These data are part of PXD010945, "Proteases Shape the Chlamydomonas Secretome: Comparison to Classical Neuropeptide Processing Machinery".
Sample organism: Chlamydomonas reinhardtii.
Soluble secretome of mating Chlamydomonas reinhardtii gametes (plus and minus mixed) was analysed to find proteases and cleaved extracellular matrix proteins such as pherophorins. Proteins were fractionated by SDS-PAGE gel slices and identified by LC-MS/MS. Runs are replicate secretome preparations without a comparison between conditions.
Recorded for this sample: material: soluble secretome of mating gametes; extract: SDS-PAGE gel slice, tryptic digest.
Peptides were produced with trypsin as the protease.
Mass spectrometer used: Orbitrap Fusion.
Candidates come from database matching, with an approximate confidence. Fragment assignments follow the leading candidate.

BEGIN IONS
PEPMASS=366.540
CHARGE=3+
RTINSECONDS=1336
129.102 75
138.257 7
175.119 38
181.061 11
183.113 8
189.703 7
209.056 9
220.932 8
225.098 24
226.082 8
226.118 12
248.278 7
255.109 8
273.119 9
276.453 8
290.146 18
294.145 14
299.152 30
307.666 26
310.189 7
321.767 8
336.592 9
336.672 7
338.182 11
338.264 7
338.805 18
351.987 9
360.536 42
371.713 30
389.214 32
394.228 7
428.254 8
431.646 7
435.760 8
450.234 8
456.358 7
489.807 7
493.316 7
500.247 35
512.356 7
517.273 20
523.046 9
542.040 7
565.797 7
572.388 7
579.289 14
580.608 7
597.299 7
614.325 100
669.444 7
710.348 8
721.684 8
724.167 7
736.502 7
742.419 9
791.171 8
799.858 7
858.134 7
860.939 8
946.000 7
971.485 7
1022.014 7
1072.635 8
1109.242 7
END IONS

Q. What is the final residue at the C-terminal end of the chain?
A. R, arginine.

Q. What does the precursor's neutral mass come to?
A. Computed: 1096.598 Da. Method: (m/z − 1.00728) × 3.

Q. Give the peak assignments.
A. {"y1+": 175.119, "b2-H2O+": 225.098, "b2-NH3+": 226.082, "int(PQ)": 226.118, "y2-NH3+": 273.119, "y2+": 290.146, "y5-NH3++": 299.152, "y5++": 307.666, "b3-H2O+": 338.182, "p-H2O+++": 360.536, "y6++": 371.713, "y3+": 389.214, "y7++": 428.254, "y4-NH3+": 500.247, "y4+": 517.273, "y5-NH3+": 597.299, "y5+": 614.325, "y6+": 742.419}

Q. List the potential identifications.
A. QNIKPQVDR (99%)

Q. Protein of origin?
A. Adenosylhomocysteinase (CHLRE_03g204250v5, A8IXE0), residues 368 to 376.

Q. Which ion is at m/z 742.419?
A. The peak at m/z 742.419 is y6+: the last 6 residues (KPQVDR), charge 1+.